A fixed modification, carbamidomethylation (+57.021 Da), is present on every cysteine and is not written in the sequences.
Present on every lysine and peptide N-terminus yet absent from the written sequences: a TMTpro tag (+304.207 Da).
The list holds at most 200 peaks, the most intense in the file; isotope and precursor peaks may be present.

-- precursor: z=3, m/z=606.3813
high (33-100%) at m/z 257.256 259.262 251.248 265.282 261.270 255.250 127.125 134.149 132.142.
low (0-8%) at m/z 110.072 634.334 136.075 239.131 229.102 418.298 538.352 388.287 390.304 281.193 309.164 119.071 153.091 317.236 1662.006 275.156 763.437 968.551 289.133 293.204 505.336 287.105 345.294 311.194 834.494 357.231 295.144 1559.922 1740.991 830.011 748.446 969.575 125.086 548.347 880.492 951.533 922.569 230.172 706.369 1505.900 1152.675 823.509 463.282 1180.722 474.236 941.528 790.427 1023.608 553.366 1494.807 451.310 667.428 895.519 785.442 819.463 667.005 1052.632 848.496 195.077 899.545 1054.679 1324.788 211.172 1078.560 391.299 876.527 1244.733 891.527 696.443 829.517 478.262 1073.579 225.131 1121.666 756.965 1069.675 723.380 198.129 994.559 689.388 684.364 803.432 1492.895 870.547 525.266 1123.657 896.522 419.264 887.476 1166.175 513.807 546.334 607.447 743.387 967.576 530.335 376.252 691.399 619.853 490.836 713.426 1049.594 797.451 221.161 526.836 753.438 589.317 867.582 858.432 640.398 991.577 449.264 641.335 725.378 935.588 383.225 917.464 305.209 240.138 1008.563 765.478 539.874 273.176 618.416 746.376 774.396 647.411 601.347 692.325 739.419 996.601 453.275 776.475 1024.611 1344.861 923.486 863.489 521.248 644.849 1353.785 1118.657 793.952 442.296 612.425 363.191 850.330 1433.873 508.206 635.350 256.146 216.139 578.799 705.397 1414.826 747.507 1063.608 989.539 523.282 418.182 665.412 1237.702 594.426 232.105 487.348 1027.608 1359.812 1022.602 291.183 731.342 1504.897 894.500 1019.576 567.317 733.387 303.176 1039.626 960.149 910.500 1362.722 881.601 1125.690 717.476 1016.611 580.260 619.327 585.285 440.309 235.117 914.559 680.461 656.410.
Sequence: ISKDQVSK (confidence 90%)
PTMs: only the fixed ones
Chemical formula: C62[13C]21H144N14[15N]6O23
Calculated monoisotopic mass: 1816.1240 Da
Mass error: -1.1 ppm
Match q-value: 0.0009
Observed mass: 1816.122 Da
Residues the ladder does not order: S7-K8
Fragment matches: {"127.13": "reporter", "132.14": "reporter", "134.15": "reporter", "390.30": "a1", "418.30": "b1", "505.34": "b2", "526.84": "b4^2", "538.35": "y2", "640.40": "b6^2", "748.45": "y4-NH3", "765.48": "y4", "863.49": "y5-NH3", "880.49": "y5", "1180.72": "b5"}

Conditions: Derived from Cricetulus griseus. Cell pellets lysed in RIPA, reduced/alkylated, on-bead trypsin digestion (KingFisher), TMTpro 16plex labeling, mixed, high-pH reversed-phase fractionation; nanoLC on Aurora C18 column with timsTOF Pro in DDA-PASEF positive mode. Sample conditions: run type: fraction series; strain: CHO-K1 GS; material: cells; extract: tryptic peptides, high pH reversed-phase fraction; fraction: fraction 4. Enzyme: trypsin. Instrument = timsTOF Pro.